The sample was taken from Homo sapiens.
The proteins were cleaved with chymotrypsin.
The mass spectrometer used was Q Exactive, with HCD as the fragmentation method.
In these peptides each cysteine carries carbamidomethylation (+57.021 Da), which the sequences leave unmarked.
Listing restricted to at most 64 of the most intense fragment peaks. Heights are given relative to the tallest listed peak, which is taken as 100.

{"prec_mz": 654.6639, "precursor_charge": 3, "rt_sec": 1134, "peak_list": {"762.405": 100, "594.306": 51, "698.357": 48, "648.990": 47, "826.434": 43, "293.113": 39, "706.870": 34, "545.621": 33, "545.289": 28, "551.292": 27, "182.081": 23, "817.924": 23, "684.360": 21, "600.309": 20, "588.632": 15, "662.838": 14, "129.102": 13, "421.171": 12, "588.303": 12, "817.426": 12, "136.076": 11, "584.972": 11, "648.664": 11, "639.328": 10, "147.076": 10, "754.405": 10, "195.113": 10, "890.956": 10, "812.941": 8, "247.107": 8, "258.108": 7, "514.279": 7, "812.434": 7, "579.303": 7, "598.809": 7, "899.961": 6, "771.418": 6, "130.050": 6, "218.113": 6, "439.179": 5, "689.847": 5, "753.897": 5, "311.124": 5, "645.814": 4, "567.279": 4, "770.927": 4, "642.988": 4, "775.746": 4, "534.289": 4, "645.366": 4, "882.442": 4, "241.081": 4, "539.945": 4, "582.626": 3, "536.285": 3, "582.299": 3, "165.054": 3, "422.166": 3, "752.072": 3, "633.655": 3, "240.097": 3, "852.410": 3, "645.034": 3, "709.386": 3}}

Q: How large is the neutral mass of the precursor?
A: First m/z − 1.00728, then × 3: 1960.970 Da.

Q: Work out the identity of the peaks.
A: 182.081 (y1), 311.124 (y2), 439.179 (y3), 567.279 (y4), 534.289 (b8^2), 598.809 (b9^2), 662.838 (b10^2), 698.357 (b11^2), 762.405 (b12^2), 826.434 (b13^2), 890.956 (b14^2), 293.113 (y2-18), 421.171 (y3-18), 852.410 (y13-17^2), 689.847 (b11-17^2), 753.897 (b12-17^2), 817.426 (b13-18^2), 817.924 (b13-17^2), 882.442 (b14-17^2), 648.664 (prec-18^3), 648.990 (prec-17^3), 240.097 (EQ-18 internal), 258.108 (EQ internal), 136.076 (imm Y)

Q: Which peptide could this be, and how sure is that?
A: IQREQQQREQAKQEY, confident

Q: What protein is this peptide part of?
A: Small ribosomal subunit protein mS27 (MRPS27, Q92552), residues 390 to 404.